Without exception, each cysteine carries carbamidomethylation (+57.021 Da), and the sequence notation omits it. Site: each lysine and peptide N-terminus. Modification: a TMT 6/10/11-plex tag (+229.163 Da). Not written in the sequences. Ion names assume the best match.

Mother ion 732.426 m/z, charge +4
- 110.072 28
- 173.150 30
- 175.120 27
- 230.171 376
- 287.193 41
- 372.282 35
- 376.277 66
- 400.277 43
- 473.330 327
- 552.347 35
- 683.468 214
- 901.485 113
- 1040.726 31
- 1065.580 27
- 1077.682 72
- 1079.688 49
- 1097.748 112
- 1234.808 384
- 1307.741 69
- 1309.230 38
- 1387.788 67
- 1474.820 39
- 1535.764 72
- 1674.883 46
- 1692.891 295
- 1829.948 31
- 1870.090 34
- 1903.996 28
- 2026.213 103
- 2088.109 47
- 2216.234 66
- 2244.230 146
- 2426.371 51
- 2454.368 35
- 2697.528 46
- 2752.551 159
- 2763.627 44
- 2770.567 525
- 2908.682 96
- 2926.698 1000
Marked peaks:
ion	m/z
y1	376.28
y2	473.33
y4	683.47
y5	1040.73
y6	1097.75
y7	1234.81
y11	2026.21
y15	2426.37
b1	287.19
b2	400.28
b7	901.49
b9	1387.79
b10	1474.82
b11	1692.89
b12	1829.95
b14	2244.23
b16	2454.37
b11-18	1674.88
a2	372.28
a14	2216.23
precursor	2926.70
internal HGK	552.35
imm. H	110.07
tag ion	230.17
Proposed peptide: GITGVEDKESW(+31.99)HGKPLPK
Probability correct: 90%
Could also be: none
Modified residues: dioxidation on W11 | Formula: C121[13C]16H220N28[15N]4O37 | Monoisotopic mass: 2925.6735 Da | Bonds covered: 12 of 17 | Organism: Homo sapiens | Observed mass: 2925.675 Da | Stretches of unproven order: G4-D7, K8-E9, P15-L16

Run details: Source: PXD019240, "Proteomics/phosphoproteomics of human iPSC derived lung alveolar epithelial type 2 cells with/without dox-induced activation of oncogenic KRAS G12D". The biological material was derived from Homo sapiens. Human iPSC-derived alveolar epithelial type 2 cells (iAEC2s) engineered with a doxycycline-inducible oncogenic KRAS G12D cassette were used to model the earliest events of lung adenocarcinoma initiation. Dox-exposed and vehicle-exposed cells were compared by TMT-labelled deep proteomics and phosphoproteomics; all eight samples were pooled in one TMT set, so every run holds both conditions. Sample conditions: strain: iPSC line with NKX2-1 GFP and SFTPC tdTomato reporters; material: iPSC-derived alveolar epithelial type 2 cells; genotype: doxycycline-inducible KRAS G12D in AAVS1; extract: whole proteome; tmt mix: doxycycline vs vehicle. The digestion used trypsin. Recorded on Q Exactive HF-X. Processing: isotope clusters collapsed and converted to charge 1; other peaks left as measured.